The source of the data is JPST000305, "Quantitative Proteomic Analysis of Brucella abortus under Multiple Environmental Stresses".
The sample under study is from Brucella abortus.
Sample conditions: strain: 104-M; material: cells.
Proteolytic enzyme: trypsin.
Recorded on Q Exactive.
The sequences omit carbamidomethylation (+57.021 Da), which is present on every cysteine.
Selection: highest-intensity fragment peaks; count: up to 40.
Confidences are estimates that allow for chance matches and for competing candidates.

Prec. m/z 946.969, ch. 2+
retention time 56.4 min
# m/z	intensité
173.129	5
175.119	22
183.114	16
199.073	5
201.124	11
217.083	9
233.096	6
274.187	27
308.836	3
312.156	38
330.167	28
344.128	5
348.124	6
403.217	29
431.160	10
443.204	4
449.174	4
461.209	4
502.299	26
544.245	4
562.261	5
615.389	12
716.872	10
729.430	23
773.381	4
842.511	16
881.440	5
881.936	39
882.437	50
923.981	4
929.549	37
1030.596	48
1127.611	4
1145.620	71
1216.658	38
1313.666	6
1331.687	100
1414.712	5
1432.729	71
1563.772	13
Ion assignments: 173.129 (a2), 175.119 (y1), 183.114 (b2-H2O), 199.073 (internal-SE-H2O), 201.124 (b2), 217.083 (internal-SE), 233.096 (internal-MT), 274.187 (y2), 312.156 (b3-H2O), 330.167 (b3), 348.124 (internal-SEM), 443.204 (b4-H2O), 449.174 (internal-SEMT), 461.209 (b4), 502.299 (y4), 544.245 (b5-H2O), 562.261 (b5), 615.389 (y5), 716.872 (y13^2), 729.430 (y6), 773.381 (y14-H2O^2), 842.511 (y7), 929.549 (y8), 1030.596 (y9), 1127.611 (y10-H2O), 1145.620 (y10), 1216.658 (y11), 1313.666 (y12-H2O), 1331.687 (y12), 1414.712 (y13-H2O), 1432.729 (y13), 1563.772 (y14)
Candidate: LSEMTN(deam)ADTSLNIVEVR
Reliability: secure
Monoisotopic mass: 1891.9197 Da | Intensity explained: 82% | Order taken from the database: L1-S2, V14-E15